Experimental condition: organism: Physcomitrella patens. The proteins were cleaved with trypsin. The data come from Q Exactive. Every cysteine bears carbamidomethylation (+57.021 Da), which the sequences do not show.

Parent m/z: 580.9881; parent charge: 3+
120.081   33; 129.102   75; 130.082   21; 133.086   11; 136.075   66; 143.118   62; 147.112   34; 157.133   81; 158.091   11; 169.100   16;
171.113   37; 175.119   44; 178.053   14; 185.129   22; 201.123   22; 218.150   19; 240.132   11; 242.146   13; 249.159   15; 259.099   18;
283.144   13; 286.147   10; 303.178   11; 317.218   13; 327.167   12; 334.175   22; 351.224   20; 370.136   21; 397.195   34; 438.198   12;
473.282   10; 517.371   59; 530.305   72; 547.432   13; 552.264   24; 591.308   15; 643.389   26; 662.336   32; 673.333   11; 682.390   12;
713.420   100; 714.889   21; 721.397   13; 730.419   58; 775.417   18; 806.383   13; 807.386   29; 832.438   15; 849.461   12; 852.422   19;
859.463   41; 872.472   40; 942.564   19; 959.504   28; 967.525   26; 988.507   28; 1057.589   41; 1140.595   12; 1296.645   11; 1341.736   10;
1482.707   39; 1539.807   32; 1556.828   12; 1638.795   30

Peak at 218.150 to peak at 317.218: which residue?
Gap: 99.068 | Match: valine (V) | Residue mass: 99.068

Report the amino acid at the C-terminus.
Lysine (K).

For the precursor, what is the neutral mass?
1739.942 Da, from (m/z − 1.00728) × 3.

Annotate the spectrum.
147.11 = y1, 218.15 = y2, 317.22 = y3, 713.42 = y7, 942.56 = y9, 1057.59 = y10, 1341.74 = y13, 714.89 = y14++, 1556.83 = y15, 185.13 = b2, 129.10 = y1-H2O, 201.12 = y2-NH3, 1539.81 = y15-NH3, 157.13 = a2

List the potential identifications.
ALQSNGIDTKPALDVAK
Probability: 99%
Another precursor seems to contribute: GLEESLGAVQR, 2+, precursor 579.81. Ions: 171.11 = b2, 175.12 = y1, 303.18 = y2, 473.28 = y4, 530.31 = y5, 643.39 = y6, 730.42 = y7, 859.46 = y8, 988.51 = y9